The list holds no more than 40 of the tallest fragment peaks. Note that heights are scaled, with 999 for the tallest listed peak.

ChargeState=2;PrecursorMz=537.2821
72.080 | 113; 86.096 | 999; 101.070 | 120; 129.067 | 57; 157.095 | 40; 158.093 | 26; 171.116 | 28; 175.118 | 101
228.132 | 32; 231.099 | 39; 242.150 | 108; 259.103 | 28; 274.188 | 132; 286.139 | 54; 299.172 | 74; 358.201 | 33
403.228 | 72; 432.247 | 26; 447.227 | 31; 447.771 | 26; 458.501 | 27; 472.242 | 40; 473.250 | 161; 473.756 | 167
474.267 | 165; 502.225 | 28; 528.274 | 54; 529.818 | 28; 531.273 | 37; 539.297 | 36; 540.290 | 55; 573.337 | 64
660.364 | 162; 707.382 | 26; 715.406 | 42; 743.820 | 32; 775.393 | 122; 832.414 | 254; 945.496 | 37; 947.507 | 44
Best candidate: GALGDSVAEVR (prob. 0.99)
Modifications: none | Formula: C44H76N14O17 | Share of listed intensity explained: 82% | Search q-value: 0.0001 | From protein: Chaperone protein HtpG (htpG, A0A7L9GEP6) | Position in protein: 524-534 | Order taken from the database: G1-A2
Identified fragments: 175.118 = y1+, 274.188 = y2+, 403.228 = y3+, 474.267 = y4+, 573.337 = y5+, 660.364 = y6+, 775.393 = y7+, 832.414 = y8+, 945.496 = y9+, 473.250 = y9++, 129.067 = b2+, 242.150 = b3+, 299.172 = b4+, 158.093 = y1-NH3+, 101.070 = a2+, 528.274 = p-H2O++, 286.139 = internal-LGD, 72.080 = Imm-V, 86.096 = Imm-L/I, 473.756 = y9++ isotope

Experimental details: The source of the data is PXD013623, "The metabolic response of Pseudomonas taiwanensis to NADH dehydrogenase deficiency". The sample derives from Pseudomonas taiwanensis. The sample: strain: VLB120; material: cells. The protein sample was treated with trypsin for digestion. Instrument for these spectra: 6550 iFunnel Q-TOF LC/MS.